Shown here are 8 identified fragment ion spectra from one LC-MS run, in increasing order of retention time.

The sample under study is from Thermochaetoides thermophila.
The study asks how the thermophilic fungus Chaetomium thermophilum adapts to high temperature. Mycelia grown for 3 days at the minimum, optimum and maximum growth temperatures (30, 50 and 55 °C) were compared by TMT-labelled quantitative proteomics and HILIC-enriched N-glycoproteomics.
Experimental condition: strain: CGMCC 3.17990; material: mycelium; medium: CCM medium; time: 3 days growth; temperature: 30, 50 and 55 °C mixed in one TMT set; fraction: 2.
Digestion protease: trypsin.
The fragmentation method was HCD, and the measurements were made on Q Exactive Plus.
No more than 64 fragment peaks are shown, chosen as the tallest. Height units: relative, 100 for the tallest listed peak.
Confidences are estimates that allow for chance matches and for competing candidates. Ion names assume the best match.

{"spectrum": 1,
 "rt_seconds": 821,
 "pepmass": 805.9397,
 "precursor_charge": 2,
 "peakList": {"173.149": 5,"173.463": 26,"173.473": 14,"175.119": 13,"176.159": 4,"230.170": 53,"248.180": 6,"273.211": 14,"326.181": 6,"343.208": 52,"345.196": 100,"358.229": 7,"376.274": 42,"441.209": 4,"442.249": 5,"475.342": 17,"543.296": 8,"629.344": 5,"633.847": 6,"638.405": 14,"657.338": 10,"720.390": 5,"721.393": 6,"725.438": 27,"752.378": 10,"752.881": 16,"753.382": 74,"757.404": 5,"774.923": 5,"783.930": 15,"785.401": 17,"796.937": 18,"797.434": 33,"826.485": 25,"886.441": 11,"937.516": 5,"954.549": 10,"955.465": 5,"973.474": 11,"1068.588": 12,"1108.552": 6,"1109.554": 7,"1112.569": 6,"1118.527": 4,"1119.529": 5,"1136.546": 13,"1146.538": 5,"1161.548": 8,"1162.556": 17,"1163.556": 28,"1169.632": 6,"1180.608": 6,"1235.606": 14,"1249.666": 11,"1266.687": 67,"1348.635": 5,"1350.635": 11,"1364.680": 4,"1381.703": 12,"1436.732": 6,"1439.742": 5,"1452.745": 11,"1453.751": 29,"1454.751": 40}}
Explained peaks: 230.17 cleaved tag, 345.20 b1, 376.27 y1, 441.21 internal PTNQ, 442.25 b2, 475.34 y2, 543.30 b3, 629.34 a4, 633.85 y9^2+, 638.41 y3, 657.34 b4, 725.44 y4, 757.40 a5, 785.40 b5, 796.94 precursor-H2O^2+, 797.43 precursor-NH3^2+, 826.49 y5, 886.44 b6, 937.52 y6-NH3, 954.55 y6, 955.47 b7-H2O, 973.47 b7, 1068.59 y7, 1118.53 b8-H2O, 1136.55 b8, 1169.63 y8, 1235.61 b9, 1249.67 y9-NH3, 1266.69 y9
Putative IDs:
- [TMT6plex]-DPTNQTSYVK[TMT6plex] | 0.99
Formula: C65[13C]8H117N15[15N]2O23
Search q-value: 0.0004
Protein: BPL/LPL catalytic domain-containing protein (CTHT_0044660, G0S959)
Protein's organism: Chaetomium thermophilum
Order not fixed by the main ion series: none

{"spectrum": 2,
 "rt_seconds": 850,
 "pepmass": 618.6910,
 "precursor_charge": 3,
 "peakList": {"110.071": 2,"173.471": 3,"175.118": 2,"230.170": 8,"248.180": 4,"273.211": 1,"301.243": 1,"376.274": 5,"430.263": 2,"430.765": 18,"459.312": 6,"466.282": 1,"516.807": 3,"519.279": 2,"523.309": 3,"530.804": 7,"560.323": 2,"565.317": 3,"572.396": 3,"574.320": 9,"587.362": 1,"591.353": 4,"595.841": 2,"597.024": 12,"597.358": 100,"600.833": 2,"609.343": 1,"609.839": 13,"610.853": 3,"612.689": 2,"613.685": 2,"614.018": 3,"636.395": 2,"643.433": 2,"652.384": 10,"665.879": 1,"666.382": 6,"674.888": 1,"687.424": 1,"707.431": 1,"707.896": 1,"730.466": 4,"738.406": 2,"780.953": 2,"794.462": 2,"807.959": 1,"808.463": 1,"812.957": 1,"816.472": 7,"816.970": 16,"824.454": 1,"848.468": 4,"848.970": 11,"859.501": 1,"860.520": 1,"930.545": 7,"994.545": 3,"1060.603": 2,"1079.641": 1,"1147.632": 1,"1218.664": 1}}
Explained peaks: 230.17 cleaved tag, 376.27 y1, 430.77 b4^2+, 459.31 y2-CH4SO, 466.28 b5^2+, 523.31 y2, 530.80 b6^2+, 565.32 b7-H2O^2+, 572.40 y3-CH4SO, 574.32 b7^2+, 597.36 precursor-CH4SO^3+, 600.83 b8-H2O^2+, 609.84 b8^2+, 612.69 precursor-H2O^3+, 636.40 y3, 643.43 y4-CH4SO, 666.38 b9^2+, 707.43 y4, 730.47 y5-CH4SO, 794.46 y5, 859.50 y6-CH4SO, 860.52 b4, 930.55 y7-CH4SO, 994.55 y7, 1060.60 b6, 1147.63 b7, 1218.66 b8
Putative IDs:
- [TMT6plex]-SK[TMT6plex]ADAESAIM[Oxidation]K[TMT6plex] | 0.99
Formula: C71[13C]12H143N16[15N]3O25S
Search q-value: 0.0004
Protein: ABM domain-containing protein (CTHT_0059840, G0SEV5)
Protein's organism: Chaetomium thermophilum
Order not fixed by the main ion series: S1-D4

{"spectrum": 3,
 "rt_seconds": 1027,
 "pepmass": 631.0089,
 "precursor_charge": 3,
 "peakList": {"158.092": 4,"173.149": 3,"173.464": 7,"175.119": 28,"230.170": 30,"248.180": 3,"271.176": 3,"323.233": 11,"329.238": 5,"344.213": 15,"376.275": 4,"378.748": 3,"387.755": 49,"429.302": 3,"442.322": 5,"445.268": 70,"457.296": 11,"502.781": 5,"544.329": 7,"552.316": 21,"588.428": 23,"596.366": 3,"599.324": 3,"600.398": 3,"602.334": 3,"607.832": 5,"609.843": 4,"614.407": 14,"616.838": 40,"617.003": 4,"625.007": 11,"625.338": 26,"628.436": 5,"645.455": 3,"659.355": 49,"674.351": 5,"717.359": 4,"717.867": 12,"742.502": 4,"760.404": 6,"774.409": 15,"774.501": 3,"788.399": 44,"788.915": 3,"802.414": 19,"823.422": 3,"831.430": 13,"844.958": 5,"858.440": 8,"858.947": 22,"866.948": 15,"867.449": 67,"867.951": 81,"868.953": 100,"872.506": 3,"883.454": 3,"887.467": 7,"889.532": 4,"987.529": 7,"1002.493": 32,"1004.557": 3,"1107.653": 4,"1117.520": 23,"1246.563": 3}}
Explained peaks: 158.09 y1-NH3, 175.12 y1, 230.17 cleaved tag, 271.18 y2-NH3, 323.23 y3^2+, 344.21 b1, 378.75 y4-H2O^2+, 387.76 y4^2+, 429.30 a2, 445.27 y5^2+, 457.30 b2, 502.78 y6^2+, 544.33 b3, 552.32 y7^2+, 602.33 internal DEK[TMT6plex], 607.83 y8-H2O^2+, 616.84 y8^2+, 625.01 precursor-H2O^3+, 625.34 precursor-NH3^3+, 628.44 y3-NH3, 645.46 y3, 659.36 b4, 674.35 y9^2+, 717.36 internal DDEK[TMT6plex], 717.87 y10^2+, 760.40 a5, 774.41 y11^2+, 774.50 y4, 788.40 b5, 802.41 b10^2+, 872.51 y5-NH3, 887.47 b6, 889.53 y5, 987.53 y6-NH3, 1002.49 b7, 1004.56 y6, 1117.52 b8, 1246.56 b9
Putative IDs:
- [TMT6plex]-NLSDEVDDEK[TMT6plex]LR | 0.99
Formula: C74[13C]8H137N19[15N]2O29
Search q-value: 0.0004
Protein: Polyadenylate-binding protein (CTHT_0042990, G0SAP2)
Protein's organism: Chaetomium thermophilum
Order not fixed by the main ion series: none

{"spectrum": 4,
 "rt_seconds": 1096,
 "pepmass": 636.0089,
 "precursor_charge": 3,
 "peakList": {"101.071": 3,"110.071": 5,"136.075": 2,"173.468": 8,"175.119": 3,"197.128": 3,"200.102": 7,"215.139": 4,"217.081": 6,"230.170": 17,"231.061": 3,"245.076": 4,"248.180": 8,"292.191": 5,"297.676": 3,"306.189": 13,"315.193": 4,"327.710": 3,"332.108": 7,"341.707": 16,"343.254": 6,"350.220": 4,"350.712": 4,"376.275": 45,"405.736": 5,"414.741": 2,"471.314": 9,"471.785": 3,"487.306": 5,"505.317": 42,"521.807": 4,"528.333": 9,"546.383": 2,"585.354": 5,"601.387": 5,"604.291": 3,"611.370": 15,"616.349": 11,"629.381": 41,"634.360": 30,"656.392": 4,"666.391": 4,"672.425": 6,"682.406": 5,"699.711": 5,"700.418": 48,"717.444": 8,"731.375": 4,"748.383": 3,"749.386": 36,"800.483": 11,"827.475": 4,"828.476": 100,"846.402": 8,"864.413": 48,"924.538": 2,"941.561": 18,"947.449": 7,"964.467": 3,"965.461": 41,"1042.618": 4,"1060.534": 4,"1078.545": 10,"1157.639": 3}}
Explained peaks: 101.07 immonium Q, 197.13 internal LT-H2O, 200.10 internal AQ, 215.14 internal LT, 217.08 internal TD, 230.17 cleaved tag, 231.06 internal DD, 245.08 internal DE, 332.11 internal TDD, 343.25 b1, 376.28 y1, 471.31 b2, 487.31 y2-H2O, 505.32 y2, 528.33 b3, 601.39 a4, 611.37 b4-H2O, 616.35 y3-H2O, 629.38 b4, 634.36 y3, 672.43 a5, 682.41 b5-H2O, 700.42 b5, 731.38 y4-H2O, 749.39 y4, 800.48 a6, 828.48 b6, 846.40 y5-H2O, 864.41 y5, 924.54 b7-NH3, 941.56 b7, 947.45 y6-H2O, 965.46 y6, 1060.53 y7-H2O, 1078.55 y7, 1157.64 b9
Putative IDs:
- [TMT6plex]-LQGTAQLTDDEEK[TMT6plex] | 0.99
Formula: C75[13C]8H138N18[15N]2O30
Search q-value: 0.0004
Protein: COP9 signalosome complex subunit 1 (CTHT_0024380, G0S5D1)
Protein's organism: Chaetomium thermophilum
Order not fixed by the main ion series: none

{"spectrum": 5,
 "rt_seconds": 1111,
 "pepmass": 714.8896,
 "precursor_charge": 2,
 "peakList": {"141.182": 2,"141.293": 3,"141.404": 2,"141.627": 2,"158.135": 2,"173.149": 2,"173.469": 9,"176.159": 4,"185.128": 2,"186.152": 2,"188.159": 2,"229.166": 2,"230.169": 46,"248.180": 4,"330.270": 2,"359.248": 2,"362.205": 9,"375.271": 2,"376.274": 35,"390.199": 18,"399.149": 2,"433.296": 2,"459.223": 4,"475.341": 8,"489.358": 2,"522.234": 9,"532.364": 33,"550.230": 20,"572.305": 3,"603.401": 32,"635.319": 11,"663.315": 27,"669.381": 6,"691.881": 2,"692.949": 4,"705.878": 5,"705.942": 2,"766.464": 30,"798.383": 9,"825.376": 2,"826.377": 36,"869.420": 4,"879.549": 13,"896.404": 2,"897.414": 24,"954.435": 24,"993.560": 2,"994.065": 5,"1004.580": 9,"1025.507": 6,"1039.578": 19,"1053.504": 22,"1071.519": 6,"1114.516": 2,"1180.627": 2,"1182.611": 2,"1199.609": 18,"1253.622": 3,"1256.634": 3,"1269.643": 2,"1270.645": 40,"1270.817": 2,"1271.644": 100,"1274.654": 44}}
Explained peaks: 230.17 cleaved tag, 359.25 y1-NH3, 362.21 a1, 376.27 y1, 390.20 b1, 475.34 y2, 522.23 a2, 532.36 y3, 550.23 b2, 603.40 y4, 635.32 a3, 663.32 b3, 705.88 precursor-H2O^2+, 766.46 y5, 798.38 a4, 826.38 b4, 869.42 a5, 879.55 y6, 897.41 b5, 954.44 b6, 1025.51 a7, 1039.58 y7, 1053.50 b7
Putative IDs:
- [TMT6plex]-C[Carbamidomethyl]C[Carbamidomethyl]LYAGVK[TMT6plex] | 0.99
Formula: C57[13C]8H107N13[15N]2O16S2
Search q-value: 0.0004
Protein: Glutamine synthetase (CTHT_0062540, G0SE59)
Protein's organism: Chaetomium thermophilum
Order not fixed by the main ion series: none

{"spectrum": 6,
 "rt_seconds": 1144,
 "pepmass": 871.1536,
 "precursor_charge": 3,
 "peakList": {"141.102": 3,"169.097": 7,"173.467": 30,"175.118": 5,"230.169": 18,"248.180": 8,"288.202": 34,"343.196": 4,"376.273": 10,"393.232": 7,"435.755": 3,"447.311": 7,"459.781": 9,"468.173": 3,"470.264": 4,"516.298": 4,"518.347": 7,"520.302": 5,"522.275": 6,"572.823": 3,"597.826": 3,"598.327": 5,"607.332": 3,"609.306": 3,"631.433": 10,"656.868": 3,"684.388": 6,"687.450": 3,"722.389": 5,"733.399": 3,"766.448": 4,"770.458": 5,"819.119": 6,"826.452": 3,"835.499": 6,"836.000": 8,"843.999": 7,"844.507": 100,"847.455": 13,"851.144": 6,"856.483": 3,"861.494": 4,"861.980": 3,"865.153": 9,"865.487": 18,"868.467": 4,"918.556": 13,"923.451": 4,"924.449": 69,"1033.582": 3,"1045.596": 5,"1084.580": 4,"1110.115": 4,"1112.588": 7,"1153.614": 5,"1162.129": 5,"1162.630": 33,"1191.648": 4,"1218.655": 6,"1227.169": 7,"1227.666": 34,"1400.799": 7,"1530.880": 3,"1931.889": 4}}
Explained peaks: 175.12 y1, 230.17 cleaved tag, 288.20 y2, 393.23 b1, 459.78 y6^2+, 522.28 b2, 609.31 b3, 722.39 b4, 733.40 b9^2+, 770.46 internal PSK[TMT6plex]LD, 835.50 y11-H2O^2+, 836.00 y11-NH3^2+, 844.51 y11^2+, 847.46 b11^2+, 865.15 precursor-H2O^3+, 865.49 precursor-NH3^3+, 918.56 y6, 924.45 b6, 1033.58 y7, 1045.60 y15^2+, 1110.12 y16^2+, 1153.61 b15-H2O^2+, 1162.63 b15^2+
Putative IDs:
- [TMT6plex]-YESLSDPSK[TMT6plex]LDTGK[TMT6plex]DLR | 0.99
Formula: C106[13C]12H194N25[15N]3O37
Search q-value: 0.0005
Protein: Heat shock protein hsp90-like protein (CTHT_0068330, G0SH15)
Protein's organism: Chaetomium thermophilum
Order not fixed by the main ion series: S5-D6, P7-K9, T12-D15

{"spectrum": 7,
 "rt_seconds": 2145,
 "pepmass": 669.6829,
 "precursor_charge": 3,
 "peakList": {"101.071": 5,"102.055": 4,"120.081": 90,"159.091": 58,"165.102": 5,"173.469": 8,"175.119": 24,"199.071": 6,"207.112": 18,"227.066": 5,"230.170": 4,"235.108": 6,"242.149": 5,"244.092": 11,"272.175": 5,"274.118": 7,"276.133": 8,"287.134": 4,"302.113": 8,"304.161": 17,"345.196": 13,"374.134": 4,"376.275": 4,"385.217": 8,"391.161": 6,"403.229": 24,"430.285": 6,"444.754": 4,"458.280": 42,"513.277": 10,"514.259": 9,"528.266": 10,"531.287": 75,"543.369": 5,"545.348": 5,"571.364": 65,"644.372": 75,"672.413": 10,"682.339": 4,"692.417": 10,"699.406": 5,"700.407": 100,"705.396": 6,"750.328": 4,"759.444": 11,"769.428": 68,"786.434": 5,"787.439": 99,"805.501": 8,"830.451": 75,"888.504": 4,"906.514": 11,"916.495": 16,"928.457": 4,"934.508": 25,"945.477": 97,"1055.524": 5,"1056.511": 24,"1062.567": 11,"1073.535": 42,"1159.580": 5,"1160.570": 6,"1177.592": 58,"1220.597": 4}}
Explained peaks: 101.07 immonium Q, 102.06 immonium E, 120.08 immonium F, 159.09 immonium W, 175.12 y1, 207.11 internal SF-CO, 230.17 cleaved tag, 235.11 internal SF, 242.15 internal IQ, 244.09 internal QD, 274.12 internal DW-CO, 276.13 internal FQ, 287.13 y2-NH3, 302.11 internal DW, 304.16 y2, 345.20 b1, 385.22 y3-H2O, 391.16 internal FQD, 403.23 y3, 430.29 a2, 458.28 b2, 513.28 y4-H2O, 514.26 y4-NH3, 528.27 y8-H2O^2+, 531.29 y4, 543.37 a3, 571.36 b3, 644.37 y5, 672.41 a4, 700.41 b4, 759.44 a5, 769.43 b5-H2O, 787.44 b5, 830.45 y6, 906.51 a6, 916.50 b6-H2O, 928.46 y7-NH3, 934.51 b6, 945.48 y7, 1055.52 y8-H2O, 1056.51 y8-NH3, 1062.57 b7, 1073.54 y8, 1159.58 b8-H2O, 1160.57 b8-NH3, 1177.59 b8, 1220.60 y9
Putative IDs:
- [TMT6plex]-DLLESFQDWIQVER | 0.99
Formula: C88[13C]4H140N21[15N]O28
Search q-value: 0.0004
Protein: ubiquitinyl hydrolase 1 (CTHT_0061210, G0SF90)
Protein's organism: Chaetomium thermophilum
Order not fixed by the main ion series: none

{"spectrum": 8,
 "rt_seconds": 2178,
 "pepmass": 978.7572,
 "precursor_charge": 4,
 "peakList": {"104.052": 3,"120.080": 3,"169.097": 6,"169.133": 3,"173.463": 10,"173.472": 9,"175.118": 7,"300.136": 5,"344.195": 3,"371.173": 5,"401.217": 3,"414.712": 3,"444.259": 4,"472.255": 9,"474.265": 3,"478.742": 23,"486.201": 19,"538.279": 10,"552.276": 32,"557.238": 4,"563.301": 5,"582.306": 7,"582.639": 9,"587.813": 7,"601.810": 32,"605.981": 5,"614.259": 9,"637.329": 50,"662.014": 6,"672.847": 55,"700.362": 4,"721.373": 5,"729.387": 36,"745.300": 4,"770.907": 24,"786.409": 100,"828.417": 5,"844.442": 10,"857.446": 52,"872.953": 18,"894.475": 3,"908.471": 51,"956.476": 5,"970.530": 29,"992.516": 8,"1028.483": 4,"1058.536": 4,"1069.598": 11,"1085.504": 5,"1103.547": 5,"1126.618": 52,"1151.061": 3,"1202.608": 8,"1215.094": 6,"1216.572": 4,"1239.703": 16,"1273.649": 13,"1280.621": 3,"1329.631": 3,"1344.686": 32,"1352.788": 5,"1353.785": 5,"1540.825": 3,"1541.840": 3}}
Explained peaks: 104.05 immonium M, 120.08 immonium F, 169.10 internal AP, 175.12 y1, 300.14 internal PAM, 344.20 internal PVF, 371.17 internal APAM, 401.22 internal PVFG, 414.71 b6^2+, 472.26 internal PVFGA, 474.27 y4, 478.74 b7^2+, 486.20 internal PAMAD, 552.28 b8^2+, 557.24 internal PAMADA, 563.30 b3, 601.81 b9^2+, 637.33 b10^2+, 672.85 b11^2+, 700.36 b4, 721.37 b12^2+, 729.39 y7, 770.91 b13^2+, 786.41 y8, 828.42 b6, 844.44 b14^2+, 857.45 y9, 872.95 b15^2+, 908.47 b16^2+, 956.48 b7, 970.53 y10, 992.52 b18^2+, 1069.60 y11, 1103.55 b8, 1126.62 y12, 1151.06 b21^2+, 1202.61 b9, 1215.09 b23^2+, 1239.70 y13, 1273.65 b10, 1280.62 b24^2+, 1344.69 b11, 1352.79 y14, 1353.79 y14 isotope
Putative IDs:
- [TMT6plex]-FADHGAQFVAAPVFGAPAMADAGMLIGVLAGPSAAVER | 0.99
Formula: C174[13C]4H276N45[15N]O49S2
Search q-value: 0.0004
Protein: 6-phosphogluconate dehydrogenase NADP-binding domain-containing protein (CTHT_0032980, G0S5H5)
Protein's organism: Chaetomium thermophilum
Order not fixed by the main ion series: F1-D3, G5-A6, P17-A18, M19-D21, A22-G23, P32-A34, A35-E37